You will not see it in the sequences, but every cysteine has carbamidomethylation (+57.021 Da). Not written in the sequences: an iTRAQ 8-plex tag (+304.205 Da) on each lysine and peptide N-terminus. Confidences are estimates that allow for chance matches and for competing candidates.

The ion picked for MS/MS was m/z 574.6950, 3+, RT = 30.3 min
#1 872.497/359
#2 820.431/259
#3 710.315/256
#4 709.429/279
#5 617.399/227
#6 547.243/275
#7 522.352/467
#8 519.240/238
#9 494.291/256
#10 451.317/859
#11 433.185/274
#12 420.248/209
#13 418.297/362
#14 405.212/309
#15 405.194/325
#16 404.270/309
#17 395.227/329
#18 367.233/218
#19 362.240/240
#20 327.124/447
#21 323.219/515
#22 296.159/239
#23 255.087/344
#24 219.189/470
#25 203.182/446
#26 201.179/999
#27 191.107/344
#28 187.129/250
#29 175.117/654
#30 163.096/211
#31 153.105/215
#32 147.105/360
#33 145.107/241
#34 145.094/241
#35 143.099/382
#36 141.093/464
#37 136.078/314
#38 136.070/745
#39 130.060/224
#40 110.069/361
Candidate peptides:
1. KLGDLLEVAR: 0.60
2. QKHVARAFR picked at isotope +1: 0.05
More than one sequence is compatible with the scan.
What each peak is (best match):
* 175.117 = y(1)
* 872.497 = y(8)

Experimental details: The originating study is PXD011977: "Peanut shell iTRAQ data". This one is from Arachis hypogaea. Sample conditions: run type: fraction series; material: shell; extract: high-pH reversed-phase peptide fraction; itraq channels: mixed treatment conditions. The proteins had been digested by trypsin. Tandem mass spectra were obtained on TripleTOF 5600.